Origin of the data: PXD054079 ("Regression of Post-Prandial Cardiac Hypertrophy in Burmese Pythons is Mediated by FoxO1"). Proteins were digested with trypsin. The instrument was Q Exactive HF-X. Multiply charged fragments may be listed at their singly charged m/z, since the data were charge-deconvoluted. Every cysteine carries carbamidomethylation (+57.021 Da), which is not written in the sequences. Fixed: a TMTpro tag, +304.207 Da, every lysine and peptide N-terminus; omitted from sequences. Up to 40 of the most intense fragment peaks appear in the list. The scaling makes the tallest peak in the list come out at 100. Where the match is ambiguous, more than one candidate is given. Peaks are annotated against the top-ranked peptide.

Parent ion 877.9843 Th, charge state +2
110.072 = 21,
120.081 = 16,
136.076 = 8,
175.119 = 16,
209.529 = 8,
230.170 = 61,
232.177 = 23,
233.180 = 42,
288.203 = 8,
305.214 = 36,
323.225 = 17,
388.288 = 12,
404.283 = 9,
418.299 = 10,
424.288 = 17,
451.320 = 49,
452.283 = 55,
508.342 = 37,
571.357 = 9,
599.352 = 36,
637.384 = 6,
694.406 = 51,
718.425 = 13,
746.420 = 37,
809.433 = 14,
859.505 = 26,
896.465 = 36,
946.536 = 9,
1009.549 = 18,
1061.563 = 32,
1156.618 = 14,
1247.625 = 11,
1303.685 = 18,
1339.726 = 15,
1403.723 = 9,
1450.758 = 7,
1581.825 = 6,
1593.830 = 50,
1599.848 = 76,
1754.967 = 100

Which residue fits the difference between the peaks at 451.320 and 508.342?
The gap comes to 57.022. The residue that fits is glycine (G), residue mass 57.021.

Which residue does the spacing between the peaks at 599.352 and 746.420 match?
Peak-to-peak difference 147.068; matches phenylalanine (F), residue mass 147.068.

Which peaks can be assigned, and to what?
y1 at 451.320, y2 at 508.342, y3 at 637.384, y4 at 694.406, y5 at 809.433, y6 at 896.465, y7 at 1009.549, y8 at 1156.618, y9 at 1303.685, b1 at 452.283, b2 at 599.352, b3 at 746.420, b4 at 859.505, b5 at 946.536, b6 at 1061.563, b8 at 1247.625, a1 at 424.288, a2 at 571.357, a3 at 718.425, precursor at 1754.967, Imm-F at 120.081, tag ion at 305.214

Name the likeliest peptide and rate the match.
* FFFLSDGEGK - secure, 99%

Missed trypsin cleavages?
None were missed.

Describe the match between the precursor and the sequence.
The expected m/z is 877.9841, making the error +0.2 ppm.

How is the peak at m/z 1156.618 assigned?
The m/z 1156.618 peak is y8, meaning the last 8 residues (FLSDGEGK), charge 1+.